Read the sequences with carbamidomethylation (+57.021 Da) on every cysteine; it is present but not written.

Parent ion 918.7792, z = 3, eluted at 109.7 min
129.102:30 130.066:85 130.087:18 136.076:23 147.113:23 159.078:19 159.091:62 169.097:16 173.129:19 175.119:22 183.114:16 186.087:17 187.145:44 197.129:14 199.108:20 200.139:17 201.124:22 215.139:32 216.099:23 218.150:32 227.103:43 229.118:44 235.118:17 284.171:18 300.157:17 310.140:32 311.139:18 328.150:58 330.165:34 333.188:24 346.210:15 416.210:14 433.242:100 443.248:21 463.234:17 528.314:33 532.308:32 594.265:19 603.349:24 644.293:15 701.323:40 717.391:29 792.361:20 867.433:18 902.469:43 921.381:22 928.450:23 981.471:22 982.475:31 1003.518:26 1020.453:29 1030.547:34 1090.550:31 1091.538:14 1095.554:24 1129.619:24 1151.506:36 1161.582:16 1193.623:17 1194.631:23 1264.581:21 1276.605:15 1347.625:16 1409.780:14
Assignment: LDEEAPHEVMLTLDASTGQNAVSQAK
Probability correct: 99%
Mods: none; Calculated mass: 2753.3178 Da; Share of listed intensity explained: 43%; Protein match: Signal recognition particle receptor FtsY (ftsY, B4EX04); Taxon: Proteus mirabilis; Observed mass: 2753.316 Da; Residues whose order the peaks leave open: L1-D2, E3-H7, T12-L13, G18-Q19
Peaks accounted for: y1 (147.113); y2 (218.150); y3 (346.210); y4 (433.242); y5 (532.308); y6 (603.349); y7 (717.391); y9 (902.469); y10 (1003.518); y11 (1090.550); y12 (1161.582); y13 (1276.605); b2 (229.118); b7 (792.361); b8 (921.381); b9 (1020.453); b10 (1151.506); b11 (1264.581); y1-18 (129.102); y1-17 (130.087); y2-18 (200.139); y4-17 (416.210); b12-18 (1347.625); a2 (201.124); a3 (330.165); int(LDA) (300.157); int(LTLD) (443.248)

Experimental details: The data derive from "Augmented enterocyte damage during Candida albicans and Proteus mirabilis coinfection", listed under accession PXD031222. Organisms in this study: Candida albicans and Proteus mirabilis HI4320. Conditions of this sample: strain: HI4320; medium: KBM cell culture medium; treatment: none (unconditioned medium); time: 5 h. Proteins were subjected to digestion with trypsin. MS used: Q Exactive HF.